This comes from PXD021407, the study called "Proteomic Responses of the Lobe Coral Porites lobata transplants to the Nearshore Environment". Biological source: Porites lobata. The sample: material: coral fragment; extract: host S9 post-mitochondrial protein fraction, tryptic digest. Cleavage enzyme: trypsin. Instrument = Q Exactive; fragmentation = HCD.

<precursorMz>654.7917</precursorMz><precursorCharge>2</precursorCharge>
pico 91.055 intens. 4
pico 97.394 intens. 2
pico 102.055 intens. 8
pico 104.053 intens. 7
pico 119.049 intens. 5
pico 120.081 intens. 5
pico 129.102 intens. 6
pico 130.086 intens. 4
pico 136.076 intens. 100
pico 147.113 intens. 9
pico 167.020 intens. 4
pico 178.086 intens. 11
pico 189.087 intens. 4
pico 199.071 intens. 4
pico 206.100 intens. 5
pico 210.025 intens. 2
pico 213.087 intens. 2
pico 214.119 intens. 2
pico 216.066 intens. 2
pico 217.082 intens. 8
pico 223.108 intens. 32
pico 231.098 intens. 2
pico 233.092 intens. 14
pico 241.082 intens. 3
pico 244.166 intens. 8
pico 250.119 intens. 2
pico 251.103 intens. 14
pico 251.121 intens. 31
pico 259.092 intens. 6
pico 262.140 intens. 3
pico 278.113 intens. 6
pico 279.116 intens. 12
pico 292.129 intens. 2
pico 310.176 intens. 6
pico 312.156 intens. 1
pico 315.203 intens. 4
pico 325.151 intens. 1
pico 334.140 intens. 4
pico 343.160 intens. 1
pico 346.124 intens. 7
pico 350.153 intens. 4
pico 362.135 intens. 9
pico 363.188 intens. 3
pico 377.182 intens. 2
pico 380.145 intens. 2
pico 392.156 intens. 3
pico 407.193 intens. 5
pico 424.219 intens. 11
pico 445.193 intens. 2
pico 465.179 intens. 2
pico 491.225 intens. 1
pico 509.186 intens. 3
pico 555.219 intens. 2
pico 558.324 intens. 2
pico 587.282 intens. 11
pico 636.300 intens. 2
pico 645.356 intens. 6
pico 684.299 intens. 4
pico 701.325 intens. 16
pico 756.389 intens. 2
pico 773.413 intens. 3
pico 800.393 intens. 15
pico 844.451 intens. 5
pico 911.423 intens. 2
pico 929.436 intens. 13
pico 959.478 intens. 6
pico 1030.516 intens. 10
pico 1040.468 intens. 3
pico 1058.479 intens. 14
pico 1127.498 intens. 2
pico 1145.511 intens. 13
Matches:
1. YSEEVNYNYK (confident)
Elemental formula: C59H81N13O21
Error: +1.4 ppm
Explained intensity: 70%
Bond coverage: 9 of 9
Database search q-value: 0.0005
From protein: Peptidase S1 domain-containing protein (PLOB_00020214, A0ABN8RFY5)
Order not fixed by the main ion series: none
Labelled peaks:
y_1: 147.113
y_2: 310.176
y_3: 424.219
y_4: 587.282
y_5: 701.325
y_6: 800.393
y_7: 929.436
y_8: 1058.479
y_9: 1145.511
b_2: 251.103
b_3: 380.145
b_4: 509.186
y_1-H2O: 129.102
y_1-NH3: 130.086
y_3-NH3: 407.193
y_5-NH3: 684.299
y_7-H2O: 911.423
y_8-H2O: 1040.468
y_9-H2O: 1127.498
b_2-H2O: 233.092
b_3-H2O: 362.135
a_2: 223.108
SE-CO internal: 189.087
SE-H2O internal: 199.071
VN internal: 214.119
SE internal: 217.082
EE-CO internal: 231.098
EE-H2O internal: 241.082
NY-CO internal: 250.119
EE internal: 259.092
NY internal: 278.113
EVN-H2O internal: 325.151
EVN internal: 343.160
SEE internal: 346.124
VNY internal: 377.182
NYN internal: 392.156
SEEV internal: 445.193
VNYN internal: 491.225
NYNY internal: 555.219
imm. E: 102.055
imm. Y: 136.076